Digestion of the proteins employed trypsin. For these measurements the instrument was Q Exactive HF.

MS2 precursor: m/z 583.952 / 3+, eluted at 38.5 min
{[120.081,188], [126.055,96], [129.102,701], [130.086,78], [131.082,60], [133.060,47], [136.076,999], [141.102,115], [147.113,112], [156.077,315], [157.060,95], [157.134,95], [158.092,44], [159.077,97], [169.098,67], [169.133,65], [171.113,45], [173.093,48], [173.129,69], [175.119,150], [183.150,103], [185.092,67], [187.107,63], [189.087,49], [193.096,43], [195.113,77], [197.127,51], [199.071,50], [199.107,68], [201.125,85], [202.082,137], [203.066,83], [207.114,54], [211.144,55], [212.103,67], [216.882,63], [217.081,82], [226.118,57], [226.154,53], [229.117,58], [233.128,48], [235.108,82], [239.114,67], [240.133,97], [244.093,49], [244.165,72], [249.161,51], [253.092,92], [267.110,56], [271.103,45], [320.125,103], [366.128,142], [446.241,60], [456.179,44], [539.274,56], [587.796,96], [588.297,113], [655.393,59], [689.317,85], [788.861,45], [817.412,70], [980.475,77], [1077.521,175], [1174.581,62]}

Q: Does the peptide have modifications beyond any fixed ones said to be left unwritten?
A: No reportable modification.

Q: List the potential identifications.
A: SDYIPPPYKNEEAAR [very strong]

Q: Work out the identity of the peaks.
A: 136.076 is imm(Y) | 158.092 is y1-NH3+ | 175.119 is y1+ | 203.066 is b2+ | 366.128 is b3+ | 446.241 is y4+ | 539.274 is y9++ | 587.796 is y10++ | 588.297 is b10++ | 689.317 is y6+ | 817.412 is y7+ | 980.475 is y8+ | 1077.521 is y9+ | 1174.581 is y10+